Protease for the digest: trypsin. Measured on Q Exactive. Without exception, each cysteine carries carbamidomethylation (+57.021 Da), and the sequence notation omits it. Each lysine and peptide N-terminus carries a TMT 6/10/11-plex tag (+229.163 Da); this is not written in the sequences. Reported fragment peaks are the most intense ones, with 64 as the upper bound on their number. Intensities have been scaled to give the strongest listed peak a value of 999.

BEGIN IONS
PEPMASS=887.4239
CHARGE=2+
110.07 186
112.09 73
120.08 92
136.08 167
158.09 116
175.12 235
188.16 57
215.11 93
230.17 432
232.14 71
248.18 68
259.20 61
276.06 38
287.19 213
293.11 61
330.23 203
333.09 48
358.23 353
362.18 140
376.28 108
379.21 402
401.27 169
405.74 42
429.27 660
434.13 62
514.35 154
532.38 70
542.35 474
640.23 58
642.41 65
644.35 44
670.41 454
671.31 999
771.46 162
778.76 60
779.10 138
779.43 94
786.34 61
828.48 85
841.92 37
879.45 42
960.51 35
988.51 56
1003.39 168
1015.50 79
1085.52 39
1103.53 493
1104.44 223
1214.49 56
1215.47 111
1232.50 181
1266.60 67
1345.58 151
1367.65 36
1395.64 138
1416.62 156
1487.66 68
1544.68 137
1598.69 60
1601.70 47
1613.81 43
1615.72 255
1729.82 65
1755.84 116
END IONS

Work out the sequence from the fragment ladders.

At charge 2+, a precursor m/z of 887.4239 gives a neutral mass of 1772.833 Da.

The y series goes from the C-terminus, and its starting value is water plus a proton (19.018):
y1 175.12: +156.10 = R
y2 232.14: +57.02 = G
y3 379.21: +147.07 = F
y5 671.31: +292.10 = possibly E + Y
y6 786.34: +115.03 = D
y8 1003.39: +217.05 = possibly C(+57.02) + G
y9 1104.44: +101.05 = T
y10 1232.50: +128.06 = Q
y11 1345.58: +113.08 = L/I
y12 1416.62: +71.04 = A
y13 1487.66: +71.04 = A
Interval from the last y ion to the full peptide (MH+): 286.18 = G with the terminal +229.16

b ladder (N-terminus first), start = proton (1.007):
b1 287.19: +286.18 = G with the terminal +229.16
b2 358.23: +71.04 = A
b3 429.27: +71.04 = A
b4 542.35: +113.08 = L/I
b5 670.41: +128.06 = Q
b6 771.46: +101.05 = T
b7 828.48: +57.02 = G
b8 988.51: +160.03 = C(+57.02)
b9 1103.53: +115.02 = D
b10 1266.60: +163.07 = Y
b11 1395.64: +129.04 = E
Beyond the last b ion, up to the whole peptide (MH+, less water): 360.19 = a gap, not read here

This spectrum was matched to GAAIQTGCDYEFGR, which has a computed mass of 1772.835 Da. Note that the steps do not separate L from I.

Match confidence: 99%
Marked peaks: 175.12 (y1), 232.14 (y2), 379.21 (y3), 671.31 (y5), 786.34 (y6), 1003.39 (y8), 1104.44 (y9), 1232.50 (y10), 1345.58 (y11), 1416.62 (y12), 1487.66 (y13), 287.19 (b1), 358.23 (b2), 429.27 (b3), 542.35 (b4), 670.41 (b5), 771.46 (b6), 828.48 (b7), 988.51 (b8), 1103.53 (b9), 1266.60 (b10), 1395.64 (b11), 158.09 (y1-NH3), 215.11 (y2-NH3), 362.18 (y3-NH3), 1214.49 (y10-H2O), 1215.47 (y10-NH3), 1085.52 (b9-H2O), 259.20 (a1), 330.23 (a2), 401.27 (a3), 514.35 (a4), 642.41 (a5), 960.51 (a8), 1367.65 (a11), 276.06 (internal CD), 293.11 (internal YE), 333.09 (internal GCD), 434.13 (internal TGCD), 112.09 (immonium R-NH3), 120.08 (immonium F), 136.08 (immonium Y), 230.17 (intact tag)